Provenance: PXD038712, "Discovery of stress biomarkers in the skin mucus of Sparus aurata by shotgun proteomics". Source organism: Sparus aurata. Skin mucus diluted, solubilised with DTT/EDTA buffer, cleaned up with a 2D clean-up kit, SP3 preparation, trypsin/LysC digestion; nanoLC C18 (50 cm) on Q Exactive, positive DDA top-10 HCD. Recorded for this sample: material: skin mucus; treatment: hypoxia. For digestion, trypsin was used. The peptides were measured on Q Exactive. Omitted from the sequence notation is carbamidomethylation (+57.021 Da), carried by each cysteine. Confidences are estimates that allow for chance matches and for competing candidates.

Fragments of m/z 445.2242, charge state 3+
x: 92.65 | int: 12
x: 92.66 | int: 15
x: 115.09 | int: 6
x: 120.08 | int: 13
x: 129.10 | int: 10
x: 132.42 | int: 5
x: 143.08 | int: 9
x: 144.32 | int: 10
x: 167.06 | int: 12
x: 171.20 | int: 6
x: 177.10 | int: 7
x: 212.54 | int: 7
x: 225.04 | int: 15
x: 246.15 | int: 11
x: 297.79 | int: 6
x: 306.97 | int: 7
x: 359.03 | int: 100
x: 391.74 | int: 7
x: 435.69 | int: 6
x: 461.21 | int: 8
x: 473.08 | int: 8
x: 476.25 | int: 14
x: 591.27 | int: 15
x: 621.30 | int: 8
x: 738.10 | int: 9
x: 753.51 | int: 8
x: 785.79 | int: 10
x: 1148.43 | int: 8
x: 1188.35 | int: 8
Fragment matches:
y2: 246.15
y4: 476.25
y5: 591.27
Call: ASLEGTLADTEAR
Confidence: 0.90
Chemical formula: C54H92N16O23
Theoretical neutral mass: 1332.6521 Da
Precursor mass error: -1.0 ppm
Intensity explained: 11%
Bond coverage: 3 of 12
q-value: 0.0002
Protein match: Keratin 15 (krt94, A0A671TYG0)
Location: 352-364
Species: Sparus aurata
Precursor neutral mass: 1332.651 Da
Stretches of unproven order: A1-A8, T10-E11, A12-R13